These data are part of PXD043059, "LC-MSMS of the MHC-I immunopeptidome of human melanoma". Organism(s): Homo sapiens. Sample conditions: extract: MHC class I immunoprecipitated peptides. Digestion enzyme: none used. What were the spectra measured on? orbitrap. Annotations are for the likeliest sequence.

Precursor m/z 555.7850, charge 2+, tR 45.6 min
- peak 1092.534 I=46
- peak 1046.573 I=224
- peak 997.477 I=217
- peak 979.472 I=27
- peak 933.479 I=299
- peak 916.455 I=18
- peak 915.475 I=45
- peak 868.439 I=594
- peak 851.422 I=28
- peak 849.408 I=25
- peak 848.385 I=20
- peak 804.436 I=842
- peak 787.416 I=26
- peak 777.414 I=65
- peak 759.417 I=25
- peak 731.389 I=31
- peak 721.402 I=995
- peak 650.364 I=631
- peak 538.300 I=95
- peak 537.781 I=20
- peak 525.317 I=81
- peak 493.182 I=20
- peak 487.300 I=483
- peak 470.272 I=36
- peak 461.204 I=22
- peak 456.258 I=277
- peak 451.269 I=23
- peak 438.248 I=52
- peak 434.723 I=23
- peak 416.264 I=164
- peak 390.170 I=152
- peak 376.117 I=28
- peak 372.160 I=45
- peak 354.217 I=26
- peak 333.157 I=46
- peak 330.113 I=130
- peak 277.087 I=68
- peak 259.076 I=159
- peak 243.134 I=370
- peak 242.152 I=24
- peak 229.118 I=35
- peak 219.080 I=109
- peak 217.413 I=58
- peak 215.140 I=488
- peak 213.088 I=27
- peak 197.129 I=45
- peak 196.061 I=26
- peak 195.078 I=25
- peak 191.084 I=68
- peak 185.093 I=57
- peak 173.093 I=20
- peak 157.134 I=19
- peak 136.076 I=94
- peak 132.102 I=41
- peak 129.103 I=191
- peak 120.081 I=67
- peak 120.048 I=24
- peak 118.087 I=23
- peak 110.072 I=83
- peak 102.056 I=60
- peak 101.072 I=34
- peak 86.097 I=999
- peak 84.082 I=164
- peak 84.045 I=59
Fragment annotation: 132.102 -> y1 +I, 416.264 -> y3 +RQ, 487.300 -> y4 +A, 650.364 -> y5 +Y, 721.402 -> y6 +A, 868.439 -> y7 +M[Oxidation], 434.723 -> y7(2+), 997.477 -> y8 +E, 243.134 -> b2 +IE, 390.170 -> b3 +M[Oxidation], 461.204 -> b4 +A, 979.472 -> b8, 242.152 -> y2-H2O, 470.272 -> y4-NH3, 804.436 -> y7-CH4SO, 933.479 -> y8-CH4SO, 372.160 -> b3-H2O, 787.416 -> b7-CH4SO, 915.475 -> b8-CH4SO, 215.140 -> a2, 191.084 -> int(M[Oxidation]A-CO), 219.080 -> int(M[Oxidation]A), 259.076 -> int(EM[Oxidation]-H2O), 277.087 -> int(EM[Oxidation]), 84.045 -> E-H2O immonium, 86.097 -> L/I immonium, 101.072 -> Q immonium, 102.056 -> E immonium, 136.076 -> Y immonium
Ranking:
1. IEM[Oxidation]AYARQI (99%)
Modified residues: oxidation on M3 | Chemical formula: C48H79N13O15S | Calculated monoisotopic mass: 1109.5539 Da | Matched intensity: 77% | Bond coverage: 7 of 8 | Organism: Homo sapiens | Precursor neutral mass: 1109.555 Da | Stretches of unproven order: R7-Q8